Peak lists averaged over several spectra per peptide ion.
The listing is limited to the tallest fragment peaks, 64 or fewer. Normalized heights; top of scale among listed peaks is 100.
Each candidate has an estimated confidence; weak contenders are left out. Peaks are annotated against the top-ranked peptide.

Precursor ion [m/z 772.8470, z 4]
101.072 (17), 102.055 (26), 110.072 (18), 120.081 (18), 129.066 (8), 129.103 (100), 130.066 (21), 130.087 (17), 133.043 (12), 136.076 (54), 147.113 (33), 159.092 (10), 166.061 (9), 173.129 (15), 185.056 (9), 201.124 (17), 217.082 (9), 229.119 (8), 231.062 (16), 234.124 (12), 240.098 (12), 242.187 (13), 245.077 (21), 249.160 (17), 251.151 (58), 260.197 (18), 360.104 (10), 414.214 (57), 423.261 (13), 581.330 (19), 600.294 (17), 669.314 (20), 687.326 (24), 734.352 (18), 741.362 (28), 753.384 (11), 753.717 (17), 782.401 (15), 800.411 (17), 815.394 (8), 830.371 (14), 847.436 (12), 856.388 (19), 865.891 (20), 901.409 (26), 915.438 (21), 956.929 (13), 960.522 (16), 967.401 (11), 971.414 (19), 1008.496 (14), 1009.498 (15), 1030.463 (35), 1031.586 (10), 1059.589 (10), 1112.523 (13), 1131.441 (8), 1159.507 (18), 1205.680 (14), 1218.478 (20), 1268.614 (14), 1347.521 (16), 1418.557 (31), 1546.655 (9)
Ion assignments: y1-H2O (129.103), b2 (251.151), b3 (414.214), Y immonium (136.076), b8 (1030.463), y1 (147.113), y12 (1418.557), y6 (741.362), E immonium (102.055), y16^2 (901.409), b5 (687.326), internal DE (245.077), b7 (915.438), y15^2 (865.891), y10 (1218.478), b5-H2O (669.314), y7 (856.388), y8 (971.414), y5 (581.330), H immonium (110.072), y2 (260.197), b9 (1159.507), Q immonium (101.072), y1-NH3 (130.087), b4 (600.294), b6 (800.411), internal SL (201.124), y11 (1347.521), internal DD (231.062), b6-H2O (782.401), internal SL-CO (173.129), y14^2 (830.371), y2-H2O (242.187), y3 (423.261), y17-NH3^2 (956.929), C(cam) immonium (133.043), internal DDE (360.104), W immonium (159.092), y13 (1546.655), internal ES (217.082), y9 (1131.441), internal LD (229.119)
Peptide candidates: {"LHYWSLDDEQAAIKAESC(+57.02)DDC(+57.02)GTYLK": "high"}
Mods: carbamidomethylation on C18 and carbamidomethylation on C21 | Chemical formula: C133H198N34O47S2 | Monoisotopic mass: 3087.3590 Da | Matched intensity: 77% | Backbone bonds with an ion: 23 of 25

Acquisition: Biological source: Escherichia coli. For these spectra the fragmentation method was HCD.